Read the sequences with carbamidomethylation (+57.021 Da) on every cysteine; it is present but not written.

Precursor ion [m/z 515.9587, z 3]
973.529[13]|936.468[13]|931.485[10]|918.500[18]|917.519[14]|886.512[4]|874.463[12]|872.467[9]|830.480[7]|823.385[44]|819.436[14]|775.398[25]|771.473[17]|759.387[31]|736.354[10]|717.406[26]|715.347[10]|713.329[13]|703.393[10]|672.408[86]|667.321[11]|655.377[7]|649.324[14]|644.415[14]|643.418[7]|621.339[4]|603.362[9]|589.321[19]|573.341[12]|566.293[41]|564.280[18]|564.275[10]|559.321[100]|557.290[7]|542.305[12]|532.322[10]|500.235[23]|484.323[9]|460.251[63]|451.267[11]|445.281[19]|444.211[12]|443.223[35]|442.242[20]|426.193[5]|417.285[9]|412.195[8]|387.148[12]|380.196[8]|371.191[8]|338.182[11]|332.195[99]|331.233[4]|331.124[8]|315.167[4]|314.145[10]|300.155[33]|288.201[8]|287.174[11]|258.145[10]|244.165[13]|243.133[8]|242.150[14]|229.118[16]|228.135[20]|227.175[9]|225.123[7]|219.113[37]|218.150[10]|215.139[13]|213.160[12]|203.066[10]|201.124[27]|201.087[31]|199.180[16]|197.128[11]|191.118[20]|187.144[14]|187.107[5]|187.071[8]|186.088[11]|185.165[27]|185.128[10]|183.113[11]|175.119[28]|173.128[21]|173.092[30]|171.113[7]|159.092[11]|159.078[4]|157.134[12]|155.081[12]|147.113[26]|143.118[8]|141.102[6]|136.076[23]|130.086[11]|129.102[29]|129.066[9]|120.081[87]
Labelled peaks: 147.113 [y1], 460.251 [y4], 559.321 [y5], 672.408 [y6], 771.473 [y7], 973.529 [y9], 219.113 [b2], 332.195 [b3], 445.281 [b4], 573.341 [b5], 775.398 [b7], 874.463 [b8], 129.102 [y1-H2O], 130.086 [y1-NH3], 258.145 [y2-NH3], 315.167 [y3-NH3], 442.242 [y4-H2O], 443.223 [y4-NH3], 655.377 [y6-NH3], 191.118 [a2], 417.285 [a4], 314.145 [int(QGQ)], 331.124 [int(QSD)], 444.211 [int(LQSD)], 120.081 [immonium F]
Candidates: {"FALLQSDVLVQGQK": "99%"}
PTMs: none
Elemental formula: C70H116N18O21
Theoretical neutral mass: 1544.8562 Da
Precursor error: -1.3 ppm
Matched intensity: 43%
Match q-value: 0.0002
Observed mass: 1544.854 Da
Residues the ladder does not order: F1-A2, S6-D7, Q11-Q13

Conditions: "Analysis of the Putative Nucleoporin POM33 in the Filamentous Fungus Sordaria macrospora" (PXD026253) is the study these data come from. Derived from Sordaria macrospora. Conditions of this sample: material: mycelium; medium: biomalt maize medium (BMM), liquid; time: 3 days growth; extract: anti-TagRFP-T pulldown, in-gel tryptic digest. Digested with trypsin. The data come from Q Exactive HF. These are deconvoluted peaks, so an ion of higher charge, the precursor included, can appear at its 1+ m/z.